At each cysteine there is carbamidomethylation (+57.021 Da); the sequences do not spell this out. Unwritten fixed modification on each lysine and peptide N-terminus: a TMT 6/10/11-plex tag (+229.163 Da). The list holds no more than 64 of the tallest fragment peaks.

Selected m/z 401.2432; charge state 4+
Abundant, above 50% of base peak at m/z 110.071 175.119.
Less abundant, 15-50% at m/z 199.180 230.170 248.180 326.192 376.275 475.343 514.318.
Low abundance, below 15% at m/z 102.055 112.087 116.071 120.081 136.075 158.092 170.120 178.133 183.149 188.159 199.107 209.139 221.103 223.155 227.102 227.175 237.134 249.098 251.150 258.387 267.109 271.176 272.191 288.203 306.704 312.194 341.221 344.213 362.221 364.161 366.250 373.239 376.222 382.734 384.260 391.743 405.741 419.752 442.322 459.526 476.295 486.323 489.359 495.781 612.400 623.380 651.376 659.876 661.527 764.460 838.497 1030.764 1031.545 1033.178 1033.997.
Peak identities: y1 +K = 376.275; y2 +V = 475.343; y3 +H = 612.400; y3^2 = 306.704; y5 +PE = 838.497; y5^2 = 419.752; y6^2 +L = 476.295; b1 +N = 344.213; b3 +GL = 514.318; b4 +H = 651.376; b4^2 = 326.192; b5 +L = 764.460; b5^2 = 382.734; b7^2 +PE = 495.781; y4-18^2 = 362.221; a2 = 373.239; a3 = 486.323; a4 = 623.380; int. PE-28 = 199.107; int. HV-28 = 209.139; int. LH-28 = 223.155; int. PE = 227.102; int. HV = 237.134; int. EH-18 = 249.098; int. LH = 251.150; int. EH = 267.109; int. PEH = 364.161; Imm-E = 102.055; Imm-H = 110.071; cleaved tag = 230.170
Candidate: NGLHLPEHVK
Conf.: confident, 99%
Error: -1.1 ppm
Bonds covered: 7 of 9
Protein match: Neurolysin, mitochondrial (Nln, Q91YP2)
Residues: 176-185
Organism: Mus musculus
Measured neutral mass: 1600.944 Da

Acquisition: Sample species: Mus musculus. The sample: material: primary lung fibroblasts; tmt channels: control, hypoosmotic, hyperosmotic, low temperature, high temperature (duplicates) mixed in one run. The digesting enzyme was trypsin. Spectra were recorded on Q Exactive using HCD fragmentation.